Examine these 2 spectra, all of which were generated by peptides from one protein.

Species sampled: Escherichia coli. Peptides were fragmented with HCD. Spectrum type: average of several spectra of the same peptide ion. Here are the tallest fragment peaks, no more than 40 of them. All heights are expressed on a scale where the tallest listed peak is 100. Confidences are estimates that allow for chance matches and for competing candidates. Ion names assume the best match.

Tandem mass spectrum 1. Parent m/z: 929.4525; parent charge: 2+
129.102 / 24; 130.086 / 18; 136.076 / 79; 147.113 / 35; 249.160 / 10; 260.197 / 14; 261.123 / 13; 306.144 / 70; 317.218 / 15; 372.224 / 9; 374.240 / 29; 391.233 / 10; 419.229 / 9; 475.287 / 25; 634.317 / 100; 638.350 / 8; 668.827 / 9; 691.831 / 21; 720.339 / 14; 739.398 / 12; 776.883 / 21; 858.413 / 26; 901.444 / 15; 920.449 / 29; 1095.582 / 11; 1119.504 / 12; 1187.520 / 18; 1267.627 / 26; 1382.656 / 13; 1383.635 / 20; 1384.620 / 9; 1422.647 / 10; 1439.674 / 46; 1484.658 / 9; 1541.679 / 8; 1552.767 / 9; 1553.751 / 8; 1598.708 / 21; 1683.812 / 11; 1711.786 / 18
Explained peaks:
147.11	y1+
260.20	y2+
317.22	y3+
374.24	y4+
475.29	y5+
638.35	y6+
739.40	y7+
1095.58	y10+
1267.63	y12+
634.32	y12++
1382.66	y13+
691.83	y13++
1439.67	y14+
720.34	y14++
1552.77	y15+
776.88	y15++
858.41	y16++
306.14	b3+
419.23	b4+
1119.50	b11+
1484.66	b14+
1541.68	b15+
1598.71	b16+
1711.79	b17+
129.10	y1-H2O+
130.09	y1-NH3+
1422.65	y14-NH3+
391.23	a4+
1683.81	a17+
920.45	prec-H2O++
136.08	imm(Y)
1553.75	y15+ 13C
Possible identities: {"AAYIGN[Deamidated]GDRAETYTGGLK": "confident"}

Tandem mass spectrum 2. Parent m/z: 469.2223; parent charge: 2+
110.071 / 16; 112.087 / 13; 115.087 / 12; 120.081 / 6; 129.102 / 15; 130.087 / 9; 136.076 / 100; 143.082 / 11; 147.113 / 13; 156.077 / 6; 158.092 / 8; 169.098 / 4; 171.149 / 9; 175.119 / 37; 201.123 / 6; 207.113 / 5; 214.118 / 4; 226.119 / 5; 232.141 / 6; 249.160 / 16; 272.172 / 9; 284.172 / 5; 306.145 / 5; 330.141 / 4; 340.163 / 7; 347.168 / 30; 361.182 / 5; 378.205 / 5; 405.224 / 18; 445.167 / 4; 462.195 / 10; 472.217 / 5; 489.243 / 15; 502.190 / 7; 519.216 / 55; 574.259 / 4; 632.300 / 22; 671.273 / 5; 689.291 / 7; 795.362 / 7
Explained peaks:
175.12	y1+
347.17	y3+
462.20	y4+
519.22	y5+
632.30	y6+
795.36	y7+
143.08	b2+
306.15	b3+
158.09	y1-NH3+
330.14	y3-NH3+
445.17	y4-NH3+
502.19	y5-NH3+
115.09	a2+
112.09	imm(R-NH3)
136.08	imm(Y)
Possible identities: {"AAYIGN[Deamidated]GDR": "confident"}

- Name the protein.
  Outer membrane porin C (ompC, P06996).

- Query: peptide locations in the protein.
  AAYIGNGDR (230-238), AAYIGNGDRAETYTGGLK (230-247).

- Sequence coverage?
  The protein has 367 residues and they cover 18 of them (5%).